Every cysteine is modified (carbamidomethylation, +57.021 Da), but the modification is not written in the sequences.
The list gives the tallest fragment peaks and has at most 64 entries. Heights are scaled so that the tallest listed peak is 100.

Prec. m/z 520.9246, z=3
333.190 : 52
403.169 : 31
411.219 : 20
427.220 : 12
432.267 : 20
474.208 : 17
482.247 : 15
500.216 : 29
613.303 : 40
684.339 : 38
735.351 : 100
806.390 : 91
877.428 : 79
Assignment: WSPELAAACE[Methyl]VWK
Confidence in the match: 90%
Elemental formula: C72H105N17O20S | Precursor error: +4.9 ppm | Share of listed intensity explained: 90% | Bonds covered: 7 of 12 | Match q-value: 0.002 | Measured neutral mass: 1559.752 Da
Fragment matches: 333.19 y2, 403.17 internal-CE[Methyl]V, 427.22 internal-SPEL, 432.27 y3, 500.22 b4, 613.30 b5, 684.34 b6, 735.35 y5, 806.39 y6, 877.43 y7

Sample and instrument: Material from Arabidopsis thaliana was analysed. Conditions of this sample: strain: Col-0; time: 2.5 weeks growth; medium: soil, 16 hour photoperiod. The enzyme used for digestion was trypsin. These spectra were measured on Q Exactive.